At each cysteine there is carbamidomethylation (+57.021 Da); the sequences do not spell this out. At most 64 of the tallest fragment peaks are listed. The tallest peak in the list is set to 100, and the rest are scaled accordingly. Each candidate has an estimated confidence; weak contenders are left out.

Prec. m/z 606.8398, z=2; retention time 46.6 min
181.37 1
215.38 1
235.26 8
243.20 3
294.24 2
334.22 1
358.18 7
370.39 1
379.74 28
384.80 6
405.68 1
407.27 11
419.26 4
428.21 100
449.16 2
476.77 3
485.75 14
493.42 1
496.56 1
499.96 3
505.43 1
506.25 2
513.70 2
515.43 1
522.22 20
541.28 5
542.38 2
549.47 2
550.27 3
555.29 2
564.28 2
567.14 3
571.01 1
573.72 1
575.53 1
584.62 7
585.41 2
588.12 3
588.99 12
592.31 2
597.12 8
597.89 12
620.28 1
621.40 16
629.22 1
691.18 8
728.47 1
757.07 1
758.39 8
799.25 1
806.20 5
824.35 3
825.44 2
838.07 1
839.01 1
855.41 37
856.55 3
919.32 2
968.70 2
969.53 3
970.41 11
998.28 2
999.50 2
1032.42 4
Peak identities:
y3	407.27
y4	522.22
y5	621.40
y6	758.39
y6++	379.74
y7	855.41
y7++	428.21
y8	970.41
y8++	485.75
y9++	550.27
b2	243.20
b3	358.18
b6	691.18
b7	806.20
b8	919.32
b9	1032.42
y7-H2O++	419.26
y8-H2O++	476.77
y9-H2O++	541.28
parent-H2O++	597.89
y7 M+1	856.55
ID: LEDPHVDIIR[Label:13C(6)], very strong
Formula: C47[13C]6H87N15O17; Backbone bonds with an ion: 9 of 9; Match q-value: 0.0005; Source protein: Transmembrane protein 43 (Tmem43, Q9DBS1); Protein positions: 211-220; Taxon: Mus musculus; Measured neutral mass: 1211.665 Da

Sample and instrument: The sample derives from Mus musculus. Sample details: strain: TtT/GF; material: cultured cells; silac mix: vehicle (light) and TGFβ (heavy); fraction: fraction 3. The digest was prepared with trypsin. Data acquired on LTQ Orbitrap. Fragment tolerance: 0.5 m/z.